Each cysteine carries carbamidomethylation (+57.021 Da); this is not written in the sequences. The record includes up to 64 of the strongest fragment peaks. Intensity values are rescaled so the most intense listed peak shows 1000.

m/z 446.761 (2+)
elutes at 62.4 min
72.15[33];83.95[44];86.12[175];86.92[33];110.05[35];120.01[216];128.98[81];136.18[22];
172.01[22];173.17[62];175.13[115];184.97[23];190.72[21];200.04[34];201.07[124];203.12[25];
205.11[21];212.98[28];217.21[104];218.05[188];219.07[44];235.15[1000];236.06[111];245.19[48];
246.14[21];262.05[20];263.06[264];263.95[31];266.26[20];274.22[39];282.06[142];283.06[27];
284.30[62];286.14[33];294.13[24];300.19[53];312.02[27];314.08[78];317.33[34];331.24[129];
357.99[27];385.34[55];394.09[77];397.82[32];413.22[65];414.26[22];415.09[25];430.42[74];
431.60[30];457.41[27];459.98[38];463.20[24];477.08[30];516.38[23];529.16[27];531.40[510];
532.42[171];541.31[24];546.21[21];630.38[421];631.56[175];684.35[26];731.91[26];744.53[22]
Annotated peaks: V immonium 72.15, L/I immonium 86.12, F immonium 120.01, y2-NH3+ 201.07, y2+ 218.05, a2+ 235.15, b2+ 263.06, y3+ 331.24, y4-NH3+ 413.22, y4-NH3+ 13C 414.26, b4+ 463.20, y5+ 531.40, y5+ 13C 532.42, y6+ 630.38, y6+ 13C 631.56
Best candidate: DFVTVLAK
Certainty: 99%
Other possibilities: -
Mods: none
Monoisotopic mass: 891.5066 Da
Bonds covered: 5 of 7
Protein match: Sulfhydryl oxidase 2 (QSOX2, Q6ZRP7)
Position in protein: 355-362
Taxon: Homo sapiens
Observed mass: 891.507 Da

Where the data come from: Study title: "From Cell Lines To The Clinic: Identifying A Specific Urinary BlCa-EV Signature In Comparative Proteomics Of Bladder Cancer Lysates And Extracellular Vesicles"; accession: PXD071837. Source organism: Homo sapiens. Proteins were subjected to digestion with trypsin. Peptides were fragmented with HCD and the spectra were recorded on Orbitrap Eclipse. Low-resolution MS/MS; allow 0.5 m/z on fragment masses.